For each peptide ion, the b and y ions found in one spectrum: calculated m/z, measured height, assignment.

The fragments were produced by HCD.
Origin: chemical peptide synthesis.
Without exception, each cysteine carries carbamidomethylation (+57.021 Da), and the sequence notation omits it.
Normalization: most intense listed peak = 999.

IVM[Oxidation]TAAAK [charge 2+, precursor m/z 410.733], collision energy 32
147.113 370 y1
213.160 340 b2
218.150 230 y2
289.187 270 y3
354.191 190 y7++
360.224 200 y4
461.272 460 y5
608.307 999 y6
707.376 480 y7

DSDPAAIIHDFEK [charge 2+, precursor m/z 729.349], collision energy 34
147.113 260 y1
203.066 170 b2
276.155 80 y2
318.093 190 b3
394.701 20 y6++
415.146 170 b4
423.224 240 y3
451.243 30 y7++
486.183 160 b5
486.761 130 y8++
522.280 100 y9++
538.251 330 y4
557.220 320 b6
570.806 999 y10++
628.320 90 y11++
670.304 150 b7
671.836 20 y12++
675.310 669 y5
783.388 30 b8
788.394 679 y6
901.478 460 y7
920.447 20 b9
972.515 539 y8
1043.552 330 y9
1140.605 410 y10
1182.543 10 b11
1255.632 30 y11
1311.585 20 b12

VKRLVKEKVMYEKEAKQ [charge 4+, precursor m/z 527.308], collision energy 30
147.076 999 y1
275.171 100 y2
302.177 200 y5++
346.208 200 y3
362.763 200 b6++
427.285 300 b7++
458.948 100 b11+++
475.251 400 y4
491.332 400 b8++
501.962 200 b12+++
540.866 300 b9++
544.660 200 b13+++
563.284 100 y9++
587.675 100 b14+++
603.346 300 y5
606.386 200 b10++
611.354 200 b15+++
627.332 300 y10++
654.052 999 b16+++
669.719 200 y16+++
687.918 200 b11++
691.853 200 y11++
724.519 200 b6
752.439 599 b12++
816.487 100 b13++
916.527 200 b15++

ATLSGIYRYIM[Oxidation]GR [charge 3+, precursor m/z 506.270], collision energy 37
173.092 341 b2
175.119 171 y1
232.140 97 y2
379.176 24 y3
487.747 73 y7++
492.260 49 y4
544.289 49 y8++
572.800 317 y9++
616.316 999 y10++
655.323 122 y5
672.858 439 y11++
723.382 73 y12++

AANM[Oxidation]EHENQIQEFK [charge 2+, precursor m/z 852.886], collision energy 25
147.113 210 y1
257.124 40 b3
294.181 999 y2
404.160 140 b4
423.224 460 y3
533.202 120 b5
551.282 589 y4
586.788 60 y9++
641.778 220 b11++
664.366 210 y5
670.261 250 b6
706.299 480 b12++
724.827 300 y11++
779.833 150 b13++
781.849 779 y12++
792.425 120 y6
799.304 280 b7
817.367 130 y13++
906.468 370 y7
913.347 120 b8
1035.510 390 y8
1041.405 280 b9
1154.490 519 b10
1172.569 420 y9
1282.548 300 b11
1301.612 150 y10
1411.591 390 b12
1558.659 50 b13

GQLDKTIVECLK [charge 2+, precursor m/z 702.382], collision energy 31
147.113 500 y1
186.087 999 b2
260.197 285 y2
299.171 178 b3
414.198 143 b4
420.228 428 y3
492.772 36 b9++
495.786 71 y8++
542.293 71 b5
549.270 357 y4
553.300 71 y9++
572.787 71 b10++
609.842 285 y10++
643.341 143 b6
648.339 392 y5
673.871 107 y11++
756.425 178 b7
761.423 285 y6
855.493 143 b8
862.470 571 y7
984.536 143 b9
990.565 285 y8
1105.592 357 y9
1144.567 143 b10
1218.676 214 y10
1257.651 71 b11

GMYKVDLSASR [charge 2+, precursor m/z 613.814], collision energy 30
175.119 368 y1
189.069 79 b2
262.151 210 y2
333.188 39 y3
352.133 79 b3
420.220 158 y4
438.251 315 y8++
447.723 39 b8++
480.228 26 b4
483.242 39 b9++
519.783 329 y9++
533.304 329 y5
579.296 197 b5
585.303 131 y10++
648.331 762 y6
694.323 66 b6
747.400 999 y7
807.407 145 b7
875.495 329 y8
965.476 486 b9
1038.558 184 y9
1052.508 263 b10

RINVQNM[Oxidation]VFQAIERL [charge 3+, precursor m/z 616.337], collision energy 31
132.102 90 y1
242.156 30 b4++
265.668 20 y4++
288.203 120 y2
306.185 50 b5++
363.206 290 b6++
384.235 120 b3
417.246 160 y3
436.724 999 b7++
438.751 50 y7++
483.304 190 b4
486.258 90 b8++
488.285 50 y8++
530.330 290 y4
601.367 609 y5
611.362 250 b5
623.822 20 b10++
659.340 50 b11++
725.405 360 b6
729.425 659 y6
872.441 320 b7
876.494 759 y7
971.509 250 b8
975.562 190 y8
1118.578 60 b9
1236.641 20 y10

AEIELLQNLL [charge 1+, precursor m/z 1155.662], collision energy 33
132.102 20 y1
201.087 519 b2
245.186 60 y2
314.171 659 b3
359.229 20 y3
443.214 999 b4
487.287 30 y4
556.298 659 b5
669.382 170 b6
797.440 30 b7
911.483 40 b8
1024.567 50 b9